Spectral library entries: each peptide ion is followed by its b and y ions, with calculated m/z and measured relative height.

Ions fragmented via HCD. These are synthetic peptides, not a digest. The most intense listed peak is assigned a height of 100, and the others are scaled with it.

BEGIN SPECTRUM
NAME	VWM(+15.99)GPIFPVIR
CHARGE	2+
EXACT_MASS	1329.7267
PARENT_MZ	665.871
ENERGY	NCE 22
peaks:
m/z 898.551 (100) y8
m/z 523.297 (67) y9^2
m/z 1045.586 (55) y9
m/z 286.155 (43) b2
m/z 841.529 (40) y7
m/z 433.190 (37) b3
m/z 616.336 (37) y10^2
m/z 484.324 (31) y4
m/z 490.212 (23) b4
m/z 631.393 (19) y5
m/z 847.417 (16) b7
m/z 700.349 (9) b6
m/z 175.119 (6) y1
m/z 288.203 (4) y2
m/z 1156.622 (3) b10
m/z 421.268 (3) y7^2
m/z 1043.538 (2) b9
m/z 744.477 (2) y6
m/z 944.470 (1) b8
m/z 387.271 (1) y3
END SPECTRUM

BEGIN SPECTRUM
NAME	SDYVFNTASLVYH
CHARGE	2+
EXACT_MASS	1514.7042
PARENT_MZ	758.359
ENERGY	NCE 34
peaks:
m/z 366.130 (100) b3
m/z 319.140 (61) y2
m/z 156.077 (49) y1
m/z 203.066 (23) b2
m/z 418.208 (21) y3
m/z 1051.521 (16) y9
m/z 618.325 (13) y5
m/z 465.198 (12) b4
m/z 904.452 (10) y8
m/z 689.362 (9) y6
m/z 790.409 (8) y7
m/z 531.293 (7) y4
m/z 1150.589 (3) y10
m/z 612.266 (1) b5
m/z 1313.652 (1) y11
END SPECTRUM

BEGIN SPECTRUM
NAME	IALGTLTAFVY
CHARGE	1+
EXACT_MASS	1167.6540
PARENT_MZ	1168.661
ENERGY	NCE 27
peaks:
m/z 456.282 (100) b5
m/z 741.451 (75) b8
m/z 888.519 (68) b9
m/z 569.366 (52) b6
m/z 670.413 (36) b7
m/z 987.587 (31) b10
m/z 298.213 (15) b3
m/z 185.128 (10) b2
m/z 281.150 (10) y2
m/z 428.218 (8) y3
m/z 355.234 (7) b4
m/z 984.540 (4) y9
m/z 600.303 (4) y5
m/z 499.255 (2) y4
m/z 182.081 (1) y1
END SPECTRUM

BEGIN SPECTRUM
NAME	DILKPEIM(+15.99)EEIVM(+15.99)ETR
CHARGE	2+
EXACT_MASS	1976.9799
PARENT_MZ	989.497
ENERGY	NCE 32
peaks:
m/z 229.118 (100) b2
m/z 1508.697 (86) y12
m/z 754.852 (24) y12^2
m/z 818.900 (24) y13^2
m/z 342.202 (23) b3
m/z 787.396 (13) b13^2
m/z 276.167 (12) y2
m/z 875.442 (8) y14^2
m/z 1169.518 (8) y9
m/z 1022.482 (7) y8
m/z 651.313 (6) y5
m/z 893.440 (6) y7
m/z 1282.602 (6) y10
m/z 764.397 (6) y6
m/z 175.119 (5) y1
m/z 931.984 (4) y15^2
m/z 1573.785 (4) b13
m/z 696.393 (4) b6
m/z 1411.644 (3) y11
m/z 552.245 (3) y4
m/z 809.477 (3) b7
m/z 405.209 (3) y3
m/z 1636.792 (2) y13
END SPECTRUM

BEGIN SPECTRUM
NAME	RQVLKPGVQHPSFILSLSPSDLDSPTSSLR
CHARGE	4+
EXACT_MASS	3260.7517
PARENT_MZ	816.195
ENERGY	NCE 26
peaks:
m/z 637.815 (100) y12^2
m/z 994.576 (87) b18^2
m/z 1274.622 (73) y12
m/z 851.002 (52) b15^2
m/z 794.460 (51) b14^2
m/z 862.427 (49) y8
m/z 747.400 (48) y7
m/z 660.367 (47) y6
m/z 951.060 (41) b17^2
m/z 894.518 (39) b16^2
m/z 1090.537 (32) y10
m/z 596.681 (31) b16^3
m/z 663.386 (29) b18^3
m/z 681.331 (26) y13^2
m/z 1361.654 (23) y13
m/z 567.670 (21) b15^3
m/z 975.511 (21) y9
m/z 529.975 (21) b14^3
m/z 1177.570 (18) y11
m/z 737.917 (17) b13^2
m/z 492.281 (15) b13^3
m/z 175.119 (13) y1
m/z 572.341 (12) b10^2
m/z 763.090 (12) b21^3
m/z 664.383 (11) b12^2
m/z 330.687 (11) y6^2
m/z 1144.131 (8) b21^2
m/z 288.203 (8) y2
m/z 462.267 (6) y4
m/z 625.414 (6) b5
m/z 375.235 (5) y3
m/z 374.203 (4) y7^2
END SPECTRUM

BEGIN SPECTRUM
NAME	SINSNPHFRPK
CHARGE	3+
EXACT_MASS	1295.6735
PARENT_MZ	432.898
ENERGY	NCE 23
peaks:
m/z 548.786 (100) y9^2
m/z 201.123 (9) b2
m/z 491.764 (6) y8^2
m/z 781.447 (3) y6
m/z 391.227 (2) y6^2
m/z 605.328 (2) y10^2
m/z 448.248 (2) y7^2
m/z 547.335 (1) y4
m/z 244.166 (1) y2
m/z 342.701 (1) y5^2
m/z 400.267 (1) y3
m/z 315.166 (1) b3
m/z 684.394 (1) y5
m/z 982.522 (1) y8
m/z 895.490 (1) y7
m/z 147.113 (1) y1
END SPECTRUM